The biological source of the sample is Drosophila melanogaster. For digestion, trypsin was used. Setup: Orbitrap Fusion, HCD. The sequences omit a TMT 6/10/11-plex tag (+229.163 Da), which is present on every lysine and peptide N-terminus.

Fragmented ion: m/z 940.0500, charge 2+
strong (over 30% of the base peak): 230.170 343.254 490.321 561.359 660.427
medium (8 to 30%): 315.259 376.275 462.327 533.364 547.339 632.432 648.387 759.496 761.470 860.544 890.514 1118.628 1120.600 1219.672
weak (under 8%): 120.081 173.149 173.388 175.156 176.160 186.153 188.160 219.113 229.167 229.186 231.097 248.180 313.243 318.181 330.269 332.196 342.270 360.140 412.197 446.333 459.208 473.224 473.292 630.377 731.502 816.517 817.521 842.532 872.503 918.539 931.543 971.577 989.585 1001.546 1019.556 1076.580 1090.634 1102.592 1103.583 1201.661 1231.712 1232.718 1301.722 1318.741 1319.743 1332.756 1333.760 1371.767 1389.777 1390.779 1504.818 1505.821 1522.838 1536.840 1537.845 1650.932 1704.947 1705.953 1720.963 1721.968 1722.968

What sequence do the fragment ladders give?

Precursor m/z 940.0500, charge 2+, neutral mass 1878.085 Da.

y ladder (C-terminus first), start = water + proton (19.018):
y1 376.275: +357.257 = K(+229.16)
y3 547.339: +171.064 = a mass that would fit G + N
y4 648.387: +101.048 = T
y5 761.470: +113.083 = L/I
y6 890.514: +129.044 = E
y7 1019.556: +129.042 = E
y8 1120.600: +101.044 = T
y9 1219.672: +99.072 = V
y10 1318.741: +99.069 = V
y12 1536.840: +218.099 = a mass that would fit A + F
What is left from the last y ion to MH+: 342.25 = L/I with the terminal +229.16

b ions: N-terminus first, starting mass one proton (1.007):
b1 343.254: +342.247 = L/I with the terminal +229.16
b2 490.321: +147.067 = F
b3 561.359: +71.038 = A
b4 660.427: +99.068 = V
b5 759.496: +99.069 = V
b6 860.544: +101.048 = T
b7 989.585: +129.041 = E
b8 1118.628: +129.043 = E
b9 1231.712: +113.084 = L/I
b10 1332.756: +101.044 = T
b11 1389.777: +57.021 = G
How far from the last b ion to MH+ minus water? 471.31 = a mass that would fit K(+229.16) + N

Given the precursor mass, the b ion at 1389.777 and the y ion at 376.275 break bonds that are 114.05 apart: N

Matched to LFAVVTEELTGNK, 1878.087 Da calc. The ladders do not distinguish L from I.

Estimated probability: 99%
Matched peaks:
m/z 120.08: imm F
m/z 219.11: internal FA
m/z 230.17: cleaved tag
m/z 231.10: internal TE
m/z 315.26: a1
m/z 318.18: internal FAV
m/z 343.25: b1
m/z 360.14: internal TEE
m/z 376.28: y1
m/z 459.21: internal VTEE
m/z 462.33: a2
m/z 473.22: internal TEEL
m/z 473.29: y2-17
m/z 490.32: b2
m/z 533.36: a3
m/z 547.34: y3
m/z 561.36: b3
m/z 630.38: y4-18
m/z 632.43: a4
m/z 648.39: y4
m/z 660.43: b4
m/z 731.50: a5
m/z 759.50: b5
m/z 761.47: y5
m/z 842.53: b6-18
m/z 860.54: b6
m/z 872.50: y6-18
m/z 890.51: y6
m/z 931.54: p-17^2
m/z 971.58: b7-18
m/z 989.59: b7
m/z 1001.55: y7-18
m/z 1019.56: y7
m/z 1090.63: a8
m/z 1102.59: y8-18
m/z 1103.58: y8-17
m/z 1118.63: b8
m/z 1120.60: y8
m/z 1201.66: y9-18
m/z 1219.67: y9
m/z 1231.71: b9
m/z 1232.72: b9 13C
m/z 1301.72: y10-17
m/z 1318.74: y10
m/z 1319.74: y10 13C
m/z 1332.76: b10
m/z 1371.77: b11-18
m/z 1389.78: b11
m/z 1390.78: b11 13C
m/z 1536.84: y12
m/z 1537.85: y12 13C